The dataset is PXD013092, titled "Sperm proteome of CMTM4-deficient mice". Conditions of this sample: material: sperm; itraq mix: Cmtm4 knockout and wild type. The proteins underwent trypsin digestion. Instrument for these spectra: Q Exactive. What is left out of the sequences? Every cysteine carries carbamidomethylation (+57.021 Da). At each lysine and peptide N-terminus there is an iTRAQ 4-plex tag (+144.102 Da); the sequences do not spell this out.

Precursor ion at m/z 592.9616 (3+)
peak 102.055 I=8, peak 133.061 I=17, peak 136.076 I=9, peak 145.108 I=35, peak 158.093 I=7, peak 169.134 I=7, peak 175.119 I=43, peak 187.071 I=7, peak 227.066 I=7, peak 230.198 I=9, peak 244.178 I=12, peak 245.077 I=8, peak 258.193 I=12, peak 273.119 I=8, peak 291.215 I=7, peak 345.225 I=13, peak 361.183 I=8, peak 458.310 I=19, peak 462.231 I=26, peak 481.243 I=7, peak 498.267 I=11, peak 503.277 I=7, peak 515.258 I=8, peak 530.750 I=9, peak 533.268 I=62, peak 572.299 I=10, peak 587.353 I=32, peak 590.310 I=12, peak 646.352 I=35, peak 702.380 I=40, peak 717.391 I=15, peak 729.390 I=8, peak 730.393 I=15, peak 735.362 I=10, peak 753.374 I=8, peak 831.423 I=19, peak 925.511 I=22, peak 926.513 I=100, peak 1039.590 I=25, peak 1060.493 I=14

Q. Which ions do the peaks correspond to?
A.
175.119	y1+
361.183	y3+
462.231	y4+
533.268	y5+
646.352	y6+
717.391	y7+
244.178	b1+
345.225	b2+
458.310	b3+
587.353	b4+
702.380	b5+
831.423	b6+
1060.493	b8+
158.093	y1-NH3+
273.119	y2-NH3+
515.258	y5-H2O+
187.071	internal-DA
227.066	internal-ED-H2O
245.077	internal-ED
102.055	imm(E)
145.108	tag ion

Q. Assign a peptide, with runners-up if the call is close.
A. VTLEDENDALATADR, 99%

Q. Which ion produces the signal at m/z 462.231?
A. The peak at m/z 462.231 comes from y4+, that is, the last 4 residues (TADR), charge 1+.